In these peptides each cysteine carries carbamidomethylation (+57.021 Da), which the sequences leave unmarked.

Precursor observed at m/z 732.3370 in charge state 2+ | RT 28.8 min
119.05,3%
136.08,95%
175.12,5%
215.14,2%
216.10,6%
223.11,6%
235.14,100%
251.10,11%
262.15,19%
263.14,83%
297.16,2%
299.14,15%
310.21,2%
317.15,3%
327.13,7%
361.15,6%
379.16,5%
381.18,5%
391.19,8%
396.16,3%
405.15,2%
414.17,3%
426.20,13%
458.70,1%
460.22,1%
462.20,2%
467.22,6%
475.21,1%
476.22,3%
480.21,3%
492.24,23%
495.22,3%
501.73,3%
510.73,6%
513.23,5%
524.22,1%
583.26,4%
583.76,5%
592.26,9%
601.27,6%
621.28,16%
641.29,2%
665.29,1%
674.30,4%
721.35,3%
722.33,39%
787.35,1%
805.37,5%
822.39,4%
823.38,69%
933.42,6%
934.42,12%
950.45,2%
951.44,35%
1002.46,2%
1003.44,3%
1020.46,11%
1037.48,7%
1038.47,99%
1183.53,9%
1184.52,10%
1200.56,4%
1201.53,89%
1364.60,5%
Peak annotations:
175.12	y1
262.15	y2
391.19	y3
492.24	y4
621.28	y5
722.33	y6
823.38	y7
951.44	y8
476.22	y8++
1038.47	y9
1201.53	y10
601.27	y10++
1364.60	y11
263.14	b2
426.20	b3
513.23	b4
641.29	b5
475.21	y4-NH3
805.37	y7-H2O
933.42	y8-H2O
934.42	y8-NH3
467.22	y8-H2O++
1020.46	y9-H2O
510.73	y9-H2O++
1183.53	y10-H2O
592.26	y10-H2O++
495.22	b4-H2O
1184.52	b10-H2O
235.14	a2
216.10	int(SQ)
223.11	int(YS-CO)
251.10	int(YS)
299.14	int(YY-CO)
317.15	int(SQT)
327.13	int(YY)
361.15	int(YSQ-H2O)
379.16	int(YSQ)
396.16	int(YYS-H2O)
414.17	int(YYS)
480.21	int(YSQT)
136.08	immonium Y
Leading candidate: VYYSQTTQ(deam)TESR (near certain)
Monoisotopic mass: 1462.6576 Da | Precursor mass error: +1.3 ppm | Matched intensity: 93% | Bond coverage: 11 of 11 | Protein match: ATP-sensitive inward rectifier potassium channel 10 (KCNJ10, P78508)

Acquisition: Sample organism: Homo sapiens. The protein sample was treated with trypsin for digestion. Method used for fragmentation: HCD.